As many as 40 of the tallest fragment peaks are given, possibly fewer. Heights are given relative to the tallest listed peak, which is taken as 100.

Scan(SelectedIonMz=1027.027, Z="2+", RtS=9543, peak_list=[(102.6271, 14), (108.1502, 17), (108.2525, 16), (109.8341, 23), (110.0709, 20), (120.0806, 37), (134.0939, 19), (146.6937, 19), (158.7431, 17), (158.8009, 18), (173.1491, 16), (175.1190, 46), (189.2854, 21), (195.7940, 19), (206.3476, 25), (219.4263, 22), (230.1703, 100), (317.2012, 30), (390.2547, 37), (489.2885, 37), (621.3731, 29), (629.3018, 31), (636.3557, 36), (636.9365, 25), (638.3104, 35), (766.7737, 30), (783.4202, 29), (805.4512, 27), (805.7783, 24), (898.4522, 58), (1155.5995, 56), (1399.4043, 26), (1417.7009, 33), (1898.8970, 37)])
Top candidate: [TMT6plex]-STAFFDEFTFLELTR
P(correct): 90%
PTMs: a TMT 6/10/11-plex tag on the N-terminus | Monoisotopic mass: 2052.0407 Da | Matched intensity: 48% | Backbone bonds with an ion: 6 of 14 | Protein match: Pantetheinase (VNN1, A0ABI7XC02) | Position in protein: 374-388 | Residues the ladder does not order: T2-A3, E7-T14
Fragment annotation: y1+ at 175.1190; y9+ at 1155.5995; y11+ at 1417.7009; b1+ at 317.2012; b3+ at 489.2885; b4+ at 636.3557; b5+ at 783.4202; b6+ at 898.4522; a2+ at 390.2547; immonium F at 120.0806; tag ion at 230.1703

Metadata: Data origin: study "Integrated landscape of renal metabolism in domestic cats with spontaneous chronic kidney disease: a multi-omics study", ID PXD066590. Derived from Felis catus. The sample: material: kidney medulla. Digestion was done with trypsin. MS instrument: Orbitrap Fusion Lumos.